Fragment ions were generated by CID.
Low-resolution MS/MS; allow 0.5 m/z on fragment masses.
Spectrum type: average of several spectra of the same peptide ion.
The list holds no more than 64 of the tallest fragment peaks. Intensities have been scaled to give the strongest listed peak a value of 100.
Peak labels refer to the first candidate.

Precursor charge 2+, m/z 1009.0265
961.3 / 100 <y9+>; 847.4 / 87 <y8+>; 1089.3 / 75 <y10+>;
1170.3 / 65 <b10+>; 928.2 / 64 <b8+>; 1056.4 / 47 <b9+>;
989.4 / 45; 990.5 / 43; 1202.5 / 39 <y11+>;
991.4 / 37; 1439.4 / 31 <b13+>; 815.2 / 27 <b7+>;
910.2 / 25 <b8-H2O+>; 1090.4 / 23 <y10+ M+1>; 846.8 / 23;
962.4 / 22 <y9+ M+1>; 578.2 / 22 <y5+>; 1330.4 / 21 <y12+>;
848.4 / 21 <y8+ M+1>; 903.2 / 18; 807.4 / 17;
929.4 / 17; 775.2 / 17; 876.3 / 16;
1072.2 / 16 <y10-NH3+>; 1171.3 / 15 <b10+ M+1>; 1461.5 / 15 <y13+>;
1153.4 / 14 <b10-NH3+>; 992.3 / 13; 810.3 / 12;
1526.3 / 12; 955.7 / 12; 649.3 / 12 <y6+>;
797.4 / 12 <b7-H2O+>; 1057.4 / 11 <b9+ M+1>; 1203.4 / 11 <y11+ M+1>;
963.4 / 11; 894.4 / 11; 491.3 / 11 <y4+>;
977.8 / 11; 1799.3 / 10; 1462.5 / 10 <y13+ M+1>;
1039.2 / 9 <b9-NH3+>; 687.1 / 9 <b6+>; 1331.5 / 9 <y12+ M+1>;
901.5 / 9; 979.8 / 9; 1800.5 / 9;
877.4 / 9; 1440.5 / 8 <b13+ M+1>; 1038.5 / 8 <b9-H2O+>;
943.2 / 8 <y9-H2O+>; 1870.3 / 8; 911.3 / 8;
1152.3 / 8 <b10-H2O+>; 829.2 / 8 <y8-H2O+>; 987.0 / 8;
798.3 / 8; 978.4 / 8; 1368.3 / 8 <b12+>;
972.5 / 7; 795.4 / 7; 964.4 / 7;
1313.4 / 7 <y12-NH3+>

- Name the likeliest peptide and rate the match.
  VLLTEMQIQNPTASC[Carbamidomethyl]IAK (very strong)

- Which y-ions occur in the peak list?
  y4, y5, y6, y8, y9, y10, y11, y12 and y13.

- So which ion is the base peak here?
  m/z 961.3: y9+, the last 9 residues (NPTASCIAK), charge 1+.

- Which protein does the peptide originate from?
  T-complex protein 1 subunit zeta (cct6, O94515), residues 60 to 77.